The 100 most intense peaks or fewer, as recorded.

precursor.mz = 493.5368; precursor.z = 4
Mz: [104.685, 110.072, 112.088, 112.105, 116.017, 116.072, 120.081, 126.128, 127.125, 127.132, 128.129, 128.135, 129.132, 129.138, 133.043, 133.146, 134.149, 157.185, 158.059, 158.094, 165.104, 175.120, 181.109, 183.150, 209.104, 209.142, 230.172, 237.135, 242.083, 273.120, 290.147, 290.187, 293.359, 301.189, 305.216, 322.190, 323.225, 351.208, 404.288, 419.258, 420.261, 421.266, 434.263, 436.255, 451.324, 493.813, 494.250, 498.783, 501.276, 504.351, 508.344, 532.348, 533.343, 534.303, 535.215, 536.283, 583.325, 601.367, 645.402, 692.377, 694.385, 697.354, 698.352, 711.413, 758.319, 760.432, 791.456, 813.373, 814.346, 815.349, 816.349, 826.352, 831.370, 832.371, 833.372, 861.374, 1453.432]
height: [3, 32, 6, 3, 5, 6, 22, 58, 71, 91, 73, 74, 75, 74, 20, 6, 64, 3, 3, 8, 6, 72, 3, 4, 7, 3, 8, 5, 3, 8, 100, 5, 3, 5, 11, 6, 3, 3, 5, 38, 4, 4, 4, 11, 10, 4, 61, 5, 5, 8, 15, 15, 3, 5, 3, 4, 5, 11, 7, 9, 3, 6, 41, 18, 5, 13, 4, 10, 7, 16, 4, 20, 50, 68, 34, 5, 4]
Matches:
1. (tmtpro)-NIC(cam)VLAHVDHGK(tmtpro) (0.99)
Modifications: a TMTpro tag on the N-terminus, carbamidomethylation on C3 and a TMTpro tag on K12
Elemental formula: C74[13C]14H145N21[15N]4O23S
Calculated monoisotopic mass: 1970.1017 Da
Matched intensity: 53%
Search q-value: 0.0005
Measured neutral mass: 1970.118 Da
Stretches of unproven order: H7-V8
Interpreted peaks:
y1	451.324
y2	508.344
y3	645.402
y4	760.432
y6^2	498.783
y7^2	534.303
b1	419.258
b2	532.348
b3	692.377
b4	791.456
a2	504.351
internal LAH	322.190
imm H	110.072
imm C(cam)	133.043
whole tag	305.216
reporter ion	126.128
reporter ion	127.125
reporter ion	127.132
reporter ion	128.129
reporter ion	128.135
reporter ion	129.132
reporter ion	129.138
reporter ion	133.146
reporter ion	134.149
b1 13C	420.261

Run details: The specimen is from Mus musculus. Sample details: material: medial prefrontal cortex. Proteins were proteolysed with trypsin. The measurements were made on Orbitrap Fusion Lumos.